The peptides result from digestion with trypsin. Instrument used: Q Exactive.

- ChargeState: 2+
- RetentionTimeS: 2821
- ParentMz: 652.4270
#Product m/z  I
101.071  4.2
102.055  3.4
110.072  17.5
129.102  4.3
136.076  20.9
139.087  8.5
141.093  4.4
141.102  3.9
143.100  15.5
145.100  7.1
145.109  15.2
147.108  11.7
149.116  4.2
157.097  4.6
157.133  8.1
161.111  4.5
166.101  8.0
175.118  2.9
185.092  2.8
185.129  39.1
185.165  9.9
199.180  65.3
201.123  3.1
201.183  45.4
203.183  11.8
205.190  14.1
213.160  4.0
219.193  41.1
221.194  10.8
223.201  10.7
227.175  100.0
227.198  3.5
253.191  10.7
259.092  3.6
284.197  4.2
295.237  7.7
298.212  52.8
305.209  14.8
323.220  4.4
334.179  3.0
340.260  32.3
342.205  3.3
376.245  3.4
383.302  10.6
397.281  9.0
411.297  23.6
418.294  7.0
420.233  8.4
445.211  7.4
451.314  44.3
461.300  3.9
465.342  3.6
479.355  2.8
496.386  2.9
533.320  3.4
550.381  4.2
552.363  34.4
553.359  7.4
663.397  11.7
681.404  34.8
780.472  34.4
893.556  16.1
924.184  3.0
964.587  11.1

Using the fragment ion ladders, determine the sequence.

The neutral mass is 1302.839 Da for the 2+ precursor at m/z 652.4270.

Series: y; read from: C-terminus; start: water plus a proton (19.018):
y1 451.314: +432.296 = K(+304.21)
y2 552.363: +101.049 = T
y3 681.404: +129.041 = E
y4 780.472: +99.068 = V
y5 893.556: +113.084 = L/I
y6 964.587: +71.031 = A
Gap from the last y ion to MH+: 339.26 = an unassigned stretch

Stepping through the b ions from the N-terminus, beginning from a proton (1.007):
b2 227.175: +226.168 = perhaps L/I + L/I
b3 340.260: +113.085 = L/I
b4 411.297: +71.037 = A

The steps fix [226.168]LALVETK[+304.2054], where a mass stands for residues that they leave open. L stands for leucine or isoleucine, which have the same mass.

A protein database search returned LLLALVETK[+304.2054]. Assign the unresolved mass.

226.168 = LL (calculated 226.168)
Peptide mass: 1302.843 Da (calculated).

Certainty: 99%
Ions assigned: {"227.175": "b2", "199.180": "a2", "298.212": "internal LLA", "451.314": "y1", "185.129": "internal LA", "681.404": "y3", "780.472": "y4", "552.363": "y2", "340.260": "b3", "411.297": "b4", "893.556": "y5", "305.209": "cleaved tag", "663.397": "y3-H2O", "964.587": "y6", "383.302": "a4", "185.165": "internal LV-CO", "397.281": "internal LALV", "157.133": "internal LA-CO", "284.197": "internal ALV", "213.160": "internal LV", "102.055": "immonium E"}